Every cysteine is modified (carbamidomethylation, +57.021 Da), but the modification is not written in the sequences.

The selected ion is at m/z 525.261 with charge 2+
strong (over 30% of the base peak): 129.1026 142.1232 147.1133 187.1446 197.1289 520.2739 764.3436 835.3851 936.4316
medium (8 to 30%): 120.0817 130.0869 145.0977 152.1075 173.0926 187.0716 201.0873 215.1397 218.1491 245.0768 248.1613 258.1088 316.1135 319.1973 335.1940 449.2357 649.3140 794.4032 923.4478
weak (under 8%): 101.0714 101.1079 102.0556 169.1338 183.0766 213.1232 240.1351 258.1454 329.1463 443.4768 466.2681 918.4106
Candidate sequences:
1. ITADEANSTK - 99%
Formula: C42H72N12O19 | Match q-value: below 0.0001
Interpreted peaks: 101.11 = K immonium, 102.06 = E immonium, 129.10 = y1-H2O, 130.09 = y1-NH3, 145.10 = int(TA-CO), 147.11 = y1, 173.09 = int(TA), 183.08 = int(EA-H2O), 187.07 = int(AD), 187.14 = a2, 197.13 = b2-H2O, 201.09 = int(EA), 215.14 = b2, 245.08 = int(DE), 248.16 = y2, 316.11 = int(ADE), 335.19 = y3, 449.24 = y4, 520.27 = y5, 649.31 = y6, 764.34 = y7, 835.39 = y8, 918.41 = y9-H2O, 936.43 = y9

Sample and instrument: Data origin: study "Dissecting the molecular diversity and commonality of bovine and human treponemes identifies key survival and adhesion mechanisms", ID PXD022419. Sample conditions: material: cell pellet. The proteins underwent trypsin digestion. Instrument: Q Exactive.